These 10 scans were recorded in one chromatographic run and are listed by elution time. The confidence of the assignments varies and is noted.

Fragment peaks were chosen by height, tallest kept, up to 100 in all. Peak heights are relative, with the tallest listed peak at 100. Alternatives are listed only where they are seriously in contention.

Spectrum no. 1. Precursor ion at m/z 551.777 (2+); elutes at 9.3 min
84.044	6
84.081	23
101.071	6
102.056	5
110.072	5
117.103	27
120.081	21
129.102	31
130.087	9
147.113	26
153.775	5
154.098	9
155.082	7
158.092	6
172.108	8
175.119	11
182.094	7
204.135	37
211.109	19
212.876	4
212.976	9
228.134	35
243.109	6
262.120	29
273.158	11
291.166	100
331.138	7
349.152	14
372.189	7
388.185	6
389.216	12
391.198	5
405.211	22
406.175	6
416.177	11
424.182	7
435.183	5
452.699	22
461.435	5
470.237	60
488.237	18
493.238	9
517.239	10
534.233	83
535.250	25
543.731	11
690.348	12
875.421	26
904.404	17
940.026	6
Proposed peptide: VQNASDVNQK [0.90]
Formula: C44H75N15O18
Theoretical neutral mass: 1101.5415 Da
Matched intensity: 25%
Bond coverage: 4 of 9
Source protein: Dmx like 1 (DMXL1, A0A3Q1NC20)
Species: Bos taurus
Stretches of unproven order: V1-Q2, N3-A4, S5-V7, N8-Q9
Fragment matches:
b2 228.134
y1-H2O 129.102
y8 875.421
y1 147.113
imm K-NH3 84.081
b2-NH3 211.109
y3 389.216
y6 690.348
y9-H2O^2+ 493.238
y1-NH3 130.087
y3-NH3 372.189
imm Q-NH3 84.044
imm Q 101.071

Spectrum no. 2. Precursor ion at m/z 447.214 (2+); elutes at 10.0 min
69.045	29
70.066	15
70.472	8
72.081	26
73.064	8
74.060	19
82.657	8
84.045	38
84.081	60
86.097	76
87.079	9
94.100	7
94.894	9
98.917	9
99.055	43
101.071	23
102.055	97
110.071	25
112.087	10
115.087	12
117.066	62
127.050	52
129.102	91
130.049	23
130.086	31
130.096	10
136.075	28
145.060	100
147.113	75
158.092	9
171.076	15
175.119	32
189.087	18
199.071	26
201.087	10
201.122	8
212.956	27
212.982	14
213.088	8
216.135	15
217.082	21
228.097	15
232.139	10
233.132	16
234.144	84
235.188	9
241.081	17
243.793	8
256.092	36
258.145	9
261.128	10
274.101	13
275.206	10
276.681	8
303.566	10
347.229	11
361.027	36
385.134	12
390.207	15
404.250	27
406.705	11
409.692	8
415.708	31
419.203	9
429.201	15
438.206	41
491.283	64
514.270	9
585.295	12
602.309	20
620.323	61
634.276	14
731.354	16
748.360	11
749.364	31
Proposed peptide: GSEESGLSK [0.99]
Formula: C35H60N10O17
Theoretical neutral mass: 892.4138 Da
Matched intensity: 63%
Bond coverage: 7 of 8
Source protein: Solute carrier family 13 member 2 (SLC13A2, A0AAA9TIC9)
Species: Bos taurus
Stretches of unproven order: G1-S2
Fragment matches:
b2 145.060
imm E 102.055
y1-H2O 129.102
y2 234.144
imm L/I 86.097
y1 147.113
y5 491.283
a2 117.066
y6 620.323
imm K-NH3 84.081
b2-H2O 127.050
prec-H2O^2+ 438.206
imm E-H2O 84.045
b3-H2O 256.092
y1-NH3 130.086
y7 749.364
y4 404.250
int. SE-H2O 199.071
int. SE 217.082
y6-H2O 602.309
int. SE-CO 189.087
y7-H2O 731.354
y2-H2O 216.135
b3 274.101
b4-H2O 385.134
y3 347.229
int. SGL 258.145
y8-H2O^2+ 409.692
int. LS 201.122

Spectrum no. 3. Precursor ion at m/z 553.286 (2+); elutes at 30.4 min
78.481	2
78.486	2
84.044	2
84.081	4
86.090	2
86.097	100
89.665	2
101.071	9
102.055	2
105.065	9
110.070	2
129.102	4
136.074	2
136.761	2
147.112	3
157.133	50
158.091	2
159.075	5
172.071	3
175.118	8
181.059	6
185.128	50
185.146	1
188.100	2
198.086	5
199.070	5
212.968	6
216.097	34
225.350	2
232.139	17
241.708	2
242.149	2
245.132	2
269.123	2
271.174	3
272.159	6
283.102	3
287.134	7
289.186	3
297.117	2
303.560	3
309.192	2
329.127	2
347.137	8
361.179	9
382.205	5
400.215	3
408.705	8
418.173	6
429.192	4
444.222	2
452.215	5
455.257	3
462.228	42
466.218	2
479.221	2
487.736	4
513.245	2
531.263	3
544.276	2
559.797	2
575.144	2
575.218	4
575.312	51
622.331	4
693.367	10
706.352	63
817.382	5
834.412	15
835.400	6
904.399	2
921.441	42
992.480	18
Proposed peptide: IASQMITEGR [0.99]
Formula: C45H80N14O16S
Theoretical neutral mass: 1104.5597 Da
Matched intensity: 83%
Bond coverage: 9 of 9
Source protein: COP9 signalosome complex subunit 4 (COPS4, Q3SZA0)
Species: Bos taurus
Stretches of unproven order: none
Fragment matches:
imm L/I 86.097
y6 706.352
y5 575.312
a2 157.133
b2 185.128
y8 921.441
y4 462.228
int. SQ 216.097
y9 992.480
y2 232.139
y7 834.412
imm Q 101.071
y3 361.179
y7-H2O^2+ 408.705
int. SQM 347.137
y1 175.118
int. ASQ 287.134
int. ASQM 418.173
b3 272.159
int. SQ-H2O 198.086
y7-NH3 817.382
y8-H2O^2+ 452.215
b4-H2O 382.205
int. AS 159.075
y9-H2O^2+ 487.736
b5 531.263
b4 400.215
int. MI 245.132
int. SQM-H2O 329.127
int. ASQ-H2O 269.123
imm E-H2O 84.044
b5-H2O 513.245
y1-NH3 158.091
prec-H2O^2+ 544.276
int. SQ-CO 188.100
y4-H2O 444.222
imm E 102.055

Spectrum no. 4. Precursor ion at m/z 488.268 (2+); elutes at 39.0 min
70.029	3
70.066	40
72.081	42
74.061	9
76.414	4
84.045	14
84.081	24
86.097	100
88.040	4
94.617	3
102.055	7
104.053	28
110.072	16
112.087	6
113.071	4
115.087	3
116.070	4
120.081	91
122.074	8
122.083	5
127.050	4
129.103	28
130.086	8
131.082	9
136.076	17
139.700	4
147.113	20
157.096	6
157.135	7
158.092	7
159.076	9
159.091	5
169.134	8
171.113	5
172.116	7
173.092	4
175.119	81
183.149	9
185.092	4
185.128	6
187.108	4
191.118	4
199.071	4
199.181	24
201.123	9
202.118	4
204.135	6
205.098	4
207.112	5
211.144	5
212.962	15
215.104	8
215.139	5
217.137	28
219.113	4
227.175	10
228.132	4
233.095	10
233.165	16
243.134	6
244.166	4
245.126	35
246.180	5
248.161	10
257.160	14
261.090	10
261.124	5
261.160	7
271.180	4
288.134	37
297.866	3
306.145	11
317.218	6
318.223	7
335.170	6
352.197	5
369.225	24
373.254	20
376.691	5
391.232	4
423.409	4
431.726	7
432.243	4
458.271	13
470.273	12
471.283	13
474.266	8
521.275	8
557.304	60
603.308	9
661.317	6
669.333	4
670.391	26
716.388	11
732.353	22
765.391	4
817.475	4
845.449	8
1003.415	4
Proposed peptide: ASFLSTPPR [0.99]
Formula: C44H70N12O13
Theoretical neutral mass: 974.5185 Da
Matched intensity: 41%
Bond coverage: 6 of 8
Source protein: Myoferlin (MYOF, F1N3I4)
Species: Bos taurus
Stretches of unproven order: A1-S2
Fragment matches:
imm L/I 86.097
imm F 120.081
y1 175.119
y5 557.304
imm P 70.066
b3-H2O 288.134
y6 670.391
y3 369.225
y4 470.273
b3 306.145
b2 159.076
imm T 74.061
a2 131.082
y1-NH3 158.092
imm R-NH3 112.087
y3-NH3 352.197

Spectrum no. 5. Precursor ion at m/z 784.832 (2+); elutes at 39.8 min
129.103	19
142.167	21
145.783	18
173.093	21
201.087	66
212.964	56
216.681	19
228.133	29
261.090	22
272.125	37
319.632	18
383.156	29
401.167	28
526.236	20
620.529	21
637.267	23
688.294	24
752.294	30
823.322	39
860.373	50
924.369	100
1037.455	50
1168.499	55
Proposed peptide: EAAEMLTADM[Oxidation]DAER [0.99]
Formula: C61H101N17O27S2
Theoretical neutral mass: 1567.6494 Da
Matched intensity: 72%
Bond coverage: 8 of 13
Source protein: Complement factor I (CFI, A0A3Q1MIF4)
Species: Bos taurus
Stretches of unproven order: E1-A2, M10-R14
Fragment matches:
y8 924.369
b2 201.087
y10 1168.499
y9 1037.455
y8-CH4SO 860.373
y7 823.322
b3 272.125
y6 752.294
b4-H2O 383.156
b4 401.167
y6-CH4SO 688.294
y5 637.267
int. EM 261.090
a2 173.093

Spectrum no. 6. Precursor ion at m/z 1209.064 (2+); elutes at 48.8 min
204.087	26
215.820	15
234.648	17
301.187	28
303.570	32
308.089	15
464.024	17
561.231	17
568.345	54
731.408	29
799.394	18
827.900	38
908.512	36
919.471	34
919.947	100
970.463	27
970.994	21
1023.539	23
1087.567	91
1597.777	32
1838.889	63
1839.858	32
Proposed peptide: EQGYTPSGPGNQNPAGMYPVAGPK [0.90]
Formula: C105H157N29O35S
Theoretical neutral mass: 2416.1118 Da
Matched intensity: 69%
Bond coverage: 9 of 23
Source protein: LIM domain containing preferred translocation partner in lipoma (LPP, A0AAA9U1Y4)
Species: Bos taurus
Stretches of unproven order: E1-Y4, P6-S7, P9-N13, P14-A15, G16-M17, P19-A21, G22-K24
Fragment matches:
y19^2+ 919.947
y11 1087.567
y19 1838.889
y6 568.345
y17^2+ 827.900
y9 919.471
y16 1597.777
y7 731.408
y3 301.187
y20^2+ 970.463
y16^2+ 799.394
b5-H2O 561.231

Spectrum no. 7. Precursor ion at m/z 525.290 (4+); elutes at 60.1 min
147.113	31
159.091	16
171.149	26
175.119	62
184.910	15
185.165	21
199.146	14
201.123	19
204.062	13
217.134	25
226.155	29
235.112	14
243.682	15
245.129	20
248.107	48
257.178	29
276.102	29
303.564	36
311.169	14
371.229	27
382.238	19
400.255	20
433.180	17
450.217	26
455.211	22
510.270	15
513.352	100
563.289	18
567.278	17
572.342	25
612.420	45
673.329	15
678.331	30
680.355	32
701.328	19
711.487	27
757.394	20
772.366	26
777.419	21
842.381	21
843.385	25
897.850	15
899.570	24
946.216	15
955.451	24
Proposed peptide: TC[Propionamide]PKPDELPFSTVVPLKR [0.90]
Formula: C95H156N24O27S
Theoretical neutral mass: 2097.1292 Da
Matched intensity: 41%
Bond coverage: 8 of 17
Source protein: Beta-2-glycoprotein 1 (APOH, P17690)
Species: Bos taurus
Stretches of unproven order: T1-C2, P3-E7, P9-F10, S11-T12, P15-K17
Fragment matches:
y4 513.352
y1 175.119
a2 248.107
y5 612.420
b2 276.102
y4^2+ 257.178
y6 711.487
y10^2+ 572.342
y8 899.570
b8 955.451
int. PDEL 455.211
b7 842.381
int. PKPDE 567.278

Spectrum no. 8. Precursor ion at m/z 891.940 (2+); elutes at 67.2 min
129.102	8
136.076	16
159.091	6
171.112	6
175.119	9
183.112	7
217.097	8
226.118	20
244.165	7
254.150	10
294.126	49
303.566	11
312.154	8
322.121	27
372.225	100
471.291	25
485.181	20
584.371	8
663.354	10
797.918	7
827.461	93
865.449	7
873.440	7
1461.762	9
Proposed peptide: C[Propionamide]FYNSDGDLLIVPQK [0.90]
Formula: C80H123N19O25S
Theoretical neutral mass: 1781.8658 Da
Matched intensity: 59%
Bond coverage: 5 of 14
Source protein: Homogentisate 1,2-dioxygenase (HGD, A0A3Q1N7G4)
Species: Bos taurus
Stretches of unproven order: C1-F2, N4-L10, P13-K15
Fragment matches:
y3 372.225
a2 294.126
b2 322.121
y4 471.291
b3 485.181
int. PQ 226.118
imm Y 136.076
y13 1461.762
y1-H2O 129.102
y5 584.371

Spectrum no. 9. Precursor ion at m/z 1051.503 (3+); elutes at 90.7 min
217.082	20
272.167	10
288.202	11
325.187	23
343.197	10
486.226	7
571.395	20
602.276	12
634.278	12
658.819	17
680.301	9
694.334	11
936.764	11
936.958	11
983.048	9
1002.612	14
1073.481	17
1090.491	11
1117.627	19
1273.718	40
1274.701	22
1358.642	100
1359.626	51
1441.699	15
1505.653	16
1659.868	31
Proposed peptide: SELSGNMEELILALFM[Oxidation]PSTYYDAWSLR [0.60]
Fragment matches:
y11 1358.642
y23-H2O^2+ 1359.626
b2 217.082
y12 1505.653
y2 288.202
b10 1090.491

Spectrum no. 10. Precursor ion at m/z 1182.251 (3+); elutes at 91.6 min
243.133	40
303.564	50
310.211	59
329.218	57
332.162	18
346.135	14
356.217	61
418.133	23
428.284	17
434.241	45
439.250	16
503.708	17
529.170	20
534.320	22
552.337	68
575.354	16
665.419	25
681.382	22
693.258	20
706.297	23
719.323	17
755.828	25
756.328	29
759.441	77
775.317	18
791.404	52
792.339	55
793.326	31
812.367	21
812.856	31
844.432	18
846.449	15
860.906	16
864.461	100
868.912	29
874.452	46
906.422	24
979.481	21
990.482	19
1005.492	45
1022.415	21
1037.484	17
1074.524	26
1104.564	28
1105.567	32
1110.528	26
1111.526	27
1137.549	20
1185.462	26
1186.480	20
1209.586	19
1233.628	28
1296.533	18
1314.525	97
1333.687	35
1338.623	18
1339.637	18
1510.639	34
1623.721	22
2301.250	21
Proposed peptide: QC[Propionamide]DQFVTEYEPVLIEILVEVM[Oxidation]DPSFVC[Propionamide]LK [0.90]
Formula: C160H250N34O50S3
Theoretical neutral mass: 3543.7227 Da
Matched intensity: 41%
Bond coverage: 11 of 28
Source protein: Prosaposin (PSAP, P26779)
Species: Bos taurus
Stretches of unproven order: Q1-D3, Q4-F5, T7-E8, P11-V12, I14-M21, P23-V26, C27-K29
Fragment matches:
y7 864.461
b10 1314.525
int. PVLIE 552.337
int. LIE 356.217
int. PVL 310.211
b6 792.339
y3 434.241
b12 1510.639
b9 1185.462
int. PVLIEI 665.419
b3 418.133
b13 1623.721
y8 979.481
b8 1022.415
b4-NH3 529.170
b5 693.258
b6-NH3 775.317
b10-H2O 1296.533
int. EPVL 439.250
y7-H2O 846.449

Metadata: Sample organism: Bos taurus. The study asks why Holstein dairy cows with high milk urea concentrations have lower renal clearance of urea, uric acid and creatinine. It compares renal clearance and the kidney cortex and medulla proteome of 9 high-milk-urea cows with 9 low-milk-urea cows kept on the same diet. Sample details: strain: German Holstein; material: kidney cortex and medulla; medium: total mixed ration, 15% crude protein. The sample was digested using trypsin. The mass spectrometer was Q Exactive HF.